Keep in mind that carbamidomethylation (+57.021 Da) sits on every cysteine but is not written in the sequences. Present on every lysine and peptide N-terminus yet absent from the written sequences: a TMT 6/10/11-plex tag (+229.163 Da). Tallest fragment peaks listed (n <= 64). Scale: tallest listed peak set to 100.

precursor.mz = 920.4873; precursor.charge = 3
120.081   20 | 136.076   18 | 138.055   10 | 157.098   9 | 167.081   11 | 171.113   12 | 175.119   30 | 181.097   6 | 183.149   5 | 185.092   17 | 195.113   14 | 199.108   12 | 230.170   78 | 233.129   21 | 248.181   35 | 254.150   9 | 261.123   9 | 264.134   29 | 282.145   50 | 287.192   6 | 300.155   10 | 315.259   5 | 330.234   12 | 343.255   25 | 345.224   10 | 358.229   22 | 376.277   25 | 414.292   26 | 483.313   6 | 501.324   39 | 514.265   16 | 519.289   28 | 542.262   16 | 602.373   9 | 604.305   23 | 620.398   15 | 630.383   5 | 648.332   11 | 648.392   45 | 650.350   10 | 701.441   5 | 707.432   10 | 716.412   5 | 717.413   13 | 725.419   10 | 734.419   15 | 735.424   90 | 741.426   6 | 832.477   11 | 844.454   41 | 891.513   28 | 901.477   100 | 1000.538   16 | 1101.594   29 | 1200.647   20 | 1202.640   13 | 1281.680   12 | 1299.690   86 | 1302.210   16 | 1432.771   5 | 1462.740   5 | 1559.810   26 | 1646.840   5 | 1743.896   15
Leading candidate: LASFSPSPPSPYPTTVGPVESSGLR (secure, 99%)
Elemental formula: C122[13C]4H196N29[15N]O39; Calculated mass: 2758.4381 Da; Mass error: +0.7 ppm; Intensity explained: 81%; Cleavages seen: 19 of 24; Protein: Transmembrane protein 209 (TMEM209, Q96SK2); Position in protein: 192-216
Peak assignments:
- y9, 901.477
- b5, 735.424
- y13, 1299.690
- whole tag, 230.170
- internal-PSP, 282.145
- b4, 648.392
- y8, 844.454
- b3, 501.324
- y1, 175.119
- internal-PSP-H2O, 264.134
- y11, 1101.594
- y5, 519.289
- y15, 1559.810
- b2, 414.292
- b1, 343.255
- internal-PY-CO, 233.129
- imm. F, 120.081
- b10, 1200.647
- imm. Y, 136.076
- internal-SP, 185.092
- y10, 1000.538
- internal-PPSPY, 542.262
- a4, 620.398
- y17, 1743.896
- internal-PP, 195.113
- y12, 1202.640
- b5-H2O, 717.413
- internal-GL, 171.113
- y13-H2O, 1281.680
- internal-PT, 199.108
- internal-SP-H2O, 167.081
- b6, 832.477
- y6, 648.332
- internal-PTT, 300.155
- y13(2+), 650.350
- y3, 345.224
- a5, 707.432
- internal-VG, 157.098
- internal-VGP, 254.150
- internal-PY, 261.123
- internal-PT-H2O, 181.097
- b3-H2O, 483.313
- a1, 315.259
- b4-H2O, 630.383
- y16, 1646.840

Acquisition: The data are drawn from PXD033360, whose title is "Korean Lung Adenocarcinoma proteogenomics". organism=Homo sapiens. Experimental condition: material: lung tissue; clinical group: never-smoker lung adenocarcinoma without EGFR or ALK alteration; extract: tryptic peptides, high-pH reversed-phase fraction, global proteome; fraction: 13. Protease: trypsin. Instrument used: Q Exactive. Fragmentation used: HCD.